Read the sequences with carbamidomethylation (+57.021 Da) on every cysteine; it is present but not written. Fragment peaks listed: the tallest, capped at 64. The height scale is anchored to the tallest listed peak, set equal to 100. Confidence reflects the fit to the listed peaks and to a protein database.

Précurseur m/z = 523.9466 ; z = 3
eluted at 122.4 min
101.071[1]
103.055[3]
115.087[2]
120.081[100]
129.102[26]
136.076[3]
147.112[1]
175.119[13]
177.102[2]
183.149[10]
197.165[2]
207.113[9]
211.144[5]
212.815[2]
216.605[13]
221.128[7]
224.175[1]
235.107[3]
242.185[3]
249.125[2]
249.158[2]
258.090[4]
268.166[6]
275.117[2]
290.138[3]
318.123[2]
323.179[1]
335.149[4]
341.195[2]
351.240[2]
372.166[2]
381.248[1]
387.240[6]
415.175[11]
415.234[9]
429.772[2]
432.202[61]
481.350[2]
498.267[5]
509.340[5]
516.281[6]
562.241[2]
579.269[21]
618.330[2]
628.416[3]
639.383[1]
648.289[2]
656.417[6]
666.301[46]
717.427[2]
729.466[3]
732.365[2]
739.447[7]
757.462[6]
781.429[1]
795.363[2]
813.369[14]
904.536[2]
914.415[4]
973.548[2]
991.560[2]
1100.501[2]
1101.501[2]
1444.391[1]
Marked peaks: 175.119 [y1+ +R]; 335.149 [y2+ +C]; 432.202 [y3+ +P]; 216.605 [y3++]; 579.269 [y4+ +F]; 290.138 [y4++]; 666.301 [y5+ +S]; 813.369 [y6+ +F]; 914.415 [y7+ +T]; 242.185 [b2+ +KL]; 509.340 [b5+ +PLG]; 656.417 [b6+ +F]; 757.462 [b7+ +T]; 904.536 [b8+ +F]; 991.560 [b9+ +S]; 318.123 [y2-NH3+]; 415.175 [y3-NH3+]; 562.241 [y4-NH3+]; 648.289 [y5-H2O+]; 795.363 [y6-H2O+]; 1100.501 [y9-H2O+]; 224.175 [b2-H2O+]; 639.383 [b6-NH3+]; 739.447 [b7-H2O+]; 973.548 [b9-H2O+]; 481.350 [a5+]; 628.416 [a6+]; 729.466 [a7+]; 183.149 [int LP-CO]; 207.113 [int FS-CO]; 211.144 [int LP]; 221.128 [int FT-CO]; 235.107 [int FS]; 249.125 [int FT]; 258.090 [int PC]; 268.166 [int PLG]; 381.248 [int LPLG]; 415.234 [int PLGF]; 516.281 [int PLGFT]; 120.081 [imm(F)]; 1101.501 [y9-H2O+ iso1]
Proposed peptide: KLPLGFTFSFPCR, probability 99%
Elemental formula: C75H112N18O17S; Theoretical neutral mass: 1568.8174 Da; Precursor error: +0.4 ppm; Cleavages seen: 9 of 12; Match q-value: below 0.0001; Protein: Hexokinase HKDC1 (Hkdc1, Q91W97); Location: 147-159; Protein's organism: Mus musculus; Measured neutral mass: 1568.818 Da; Order taken from the database: K1-L2, P3-G5

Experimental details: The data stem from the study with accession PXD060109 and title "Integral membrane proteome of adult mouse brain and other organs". In terms of species, the sample is from Mus musculus. Sample conditions: genotype: wild type; material: intestine; extract: integral membrane fraction (carbonate-extracted); time: adult. Enzymatic digestion was performed using trypsin.